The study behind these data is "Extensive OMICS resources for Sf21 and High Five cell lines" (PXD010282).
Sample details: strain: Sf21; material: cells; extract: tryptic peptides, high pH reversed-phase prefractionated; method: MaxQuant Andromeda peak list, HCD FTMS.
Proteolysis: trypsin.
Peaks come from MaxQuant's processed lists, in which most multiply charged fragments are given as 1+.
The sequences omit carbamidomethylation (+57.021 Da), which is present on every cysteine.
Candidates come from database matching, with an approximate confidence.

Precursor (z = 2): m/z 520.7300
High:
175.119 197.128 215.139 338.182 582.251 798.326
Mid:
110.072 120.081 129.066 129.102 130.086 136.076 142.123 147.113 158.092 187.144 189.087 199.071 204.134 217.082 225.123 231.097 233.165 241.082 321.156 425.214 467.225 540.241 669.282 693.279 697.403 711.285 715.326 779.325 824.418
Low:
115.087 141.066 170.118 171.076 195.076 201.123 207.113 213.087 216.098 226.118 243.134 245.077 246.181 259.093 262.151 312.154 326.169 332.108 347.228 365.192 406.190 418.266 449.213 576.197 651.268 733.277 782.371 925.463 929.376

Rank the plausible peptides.
ELSEDEYR
Match confidence: confident, 99%

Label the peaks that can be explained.
136.076 [Imm-Y]; 158.092 [y1-NH3]; 175.119 [y1]; 189.087 [SE-CO internal]; 199.071 [SE-H2O internal]; 201.123 [LS internal]; 215.139 [a2]; 217.082 [SE internal]; 225.123 [b2-H2O]; 243.134 [b2]; 245.077 [ED internal]; 312.154 [b3-H2O]; 321.156 [y2-NH3]; 332.108 [SED internal]; 338.182 [y2]; 449.213 [y3-H2O]; 467.225 [y3]; 582.251 [y4]; 693.279 [y5-H2O]; 798.326 [y6]

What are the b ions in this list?
b2.

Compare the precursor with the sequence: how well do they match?
Using the theoretical m/z of 520.7302, one obtains an error of -0.4 ppm.

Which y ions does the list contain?
y1, y2, y3, y4 and y6.